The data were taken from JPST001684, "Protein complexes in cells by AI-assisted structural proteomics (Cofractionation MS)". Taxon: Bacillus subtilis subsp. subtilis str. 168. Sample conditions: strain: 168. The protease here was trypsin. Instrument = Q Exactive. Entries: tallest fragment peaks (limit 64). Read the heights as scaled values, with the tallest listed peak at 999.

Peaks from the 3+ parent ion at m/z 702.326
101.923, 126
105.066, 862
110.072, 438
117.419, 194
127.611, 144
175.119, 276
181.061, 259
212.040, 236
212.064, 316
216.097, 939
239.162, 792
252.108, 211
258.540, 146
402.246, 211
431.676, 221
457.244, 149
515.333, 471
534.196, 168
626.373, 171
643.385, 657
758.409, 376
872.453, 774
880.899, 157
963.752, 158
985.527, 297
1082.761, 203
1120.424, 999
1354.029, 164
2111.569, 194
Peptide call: SQEEHNHEELNDQLQVR (confidence 0.99)
PTMs: none; Chemical formula: C85H133N29O34; Calculated monoisotopic mass: 2103.9570 Da; Share of listed intensity explained: 59%; Backbone bonds with an ion: 9 of 16; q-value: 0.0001; Observed mass: 2103.956 Da; Order not shown by the fragments: S1-Q2, E3-H7, Q15-V16
Ions assigned:
110.072 → imm(H)
175.119 → y1
216.097 → b2
252.108 → internal-HN
402.246 → y3
431.676 → b7++
515.333 → y4
626.373 → y5-NH3
643.385 → y5
758.409 → y6
872.453 → y7
985.527 → y8
1120.424 → b9